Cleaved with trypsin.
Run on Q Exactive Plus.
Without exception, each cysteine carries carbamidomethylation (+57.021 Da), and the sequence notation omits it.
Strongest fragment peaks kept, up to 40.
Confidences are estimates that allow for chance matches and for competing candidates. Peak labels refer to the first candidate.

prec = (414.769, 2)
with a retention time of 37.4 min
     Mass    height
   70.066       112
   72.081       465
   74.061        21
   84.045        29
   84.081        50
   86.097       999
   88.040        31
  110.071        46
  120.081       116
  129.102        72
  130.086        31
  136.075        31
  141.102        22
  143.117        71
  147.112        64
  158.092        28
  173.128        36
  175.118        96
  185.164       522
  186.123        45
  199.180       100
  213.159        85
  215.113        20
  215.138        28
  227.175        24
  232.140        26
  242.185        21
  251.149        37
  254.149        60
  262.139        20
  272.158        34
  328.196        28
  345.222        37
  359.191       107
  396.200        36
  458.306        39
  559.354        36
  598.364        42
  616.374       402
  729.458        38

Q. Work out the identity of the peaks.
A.
72.081  imm. V
74.061  imm. T
86.097  imm. L/I
158.092  y1-17
175.118  y1
185.164  a2
199.180  int. LL-28
213.159  b2
215.113  y2-17
215.138  int. TL
227.175  int. LL
232.140  y2
242.185  a3
254.149  int. IGT-18
272.158  int. IGT
328.196  y3-17
345.222  y3
458.306  y4
559.354  y5
598.364  y6-18
616.374  y6
729.458  y7

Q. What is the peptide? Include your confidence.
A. VIGTLLGR, probability 99%